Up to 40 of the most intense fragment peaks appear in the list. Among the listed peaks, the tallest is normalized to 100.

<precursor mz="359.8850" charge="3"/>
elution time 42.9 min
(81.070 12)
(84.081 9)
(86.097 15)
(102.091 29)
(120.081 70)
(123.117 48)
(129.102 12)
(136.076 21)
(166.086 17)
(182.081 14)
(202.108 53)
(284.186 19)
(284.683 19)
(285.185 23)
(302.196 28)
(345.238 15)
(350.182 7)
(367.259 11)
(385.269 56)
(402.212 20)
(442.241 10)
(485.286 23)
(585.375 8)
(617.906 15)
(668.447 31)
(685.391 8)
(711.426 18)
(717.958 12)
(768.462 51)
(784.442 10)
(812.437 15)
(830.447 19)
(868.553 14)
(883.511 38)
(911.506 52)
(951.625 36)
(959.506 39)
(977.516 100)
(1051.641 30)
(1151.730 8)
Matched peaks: y1 at 182.081 | b5²⁺ at 284.683 | Imm-K-NH3 at 84.081 | Imm-L/I at 86.097 | Imm-Y at 136.076
Matches:
1. NIRLAKVTY (90%)
Mods: none
Formula: C49H84N14O13
Precursor mass error: -1.0 ppm
Explained intensity: 7%
Cleavages seen: 2 of 8
Protein's organism: Homo sapiens
Residues whose order the peaks leave open: N1-A5, K6-T8
Probable co-eluting peptide: VARDLRAEF [z=3] - y1 at 166.086 | b4 at 442.241 | b6 at 711.426 | b8 at 911.506 | y8 at 977.516

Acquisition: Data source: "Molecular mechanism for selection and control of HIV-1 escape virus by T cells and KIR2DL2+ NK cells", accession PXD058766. Species listed for the study: Homo sapiens and Human immunodeficiency virus 1. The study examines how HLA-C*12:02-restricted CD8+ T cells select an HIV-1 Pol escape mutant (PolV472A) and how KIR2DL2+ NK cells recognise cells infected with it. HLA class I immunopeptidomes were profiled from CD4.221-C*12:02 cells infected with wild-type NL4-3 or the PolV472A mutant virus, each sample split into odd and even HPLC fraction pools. The sample: strain: CD4.221-C*12:02; material: B lymphoblastoid cells; treatment: HIV-1 NL4-3 PolV472A infection; genotype: virus Pol V472A mutant; time: 3 days post infection; extract: HLA class I peptides (W6/32 immunoprecipitation); fraction: even fraction pool. Undigested sample; no protease applied. Source instrument: Q Exactive HF.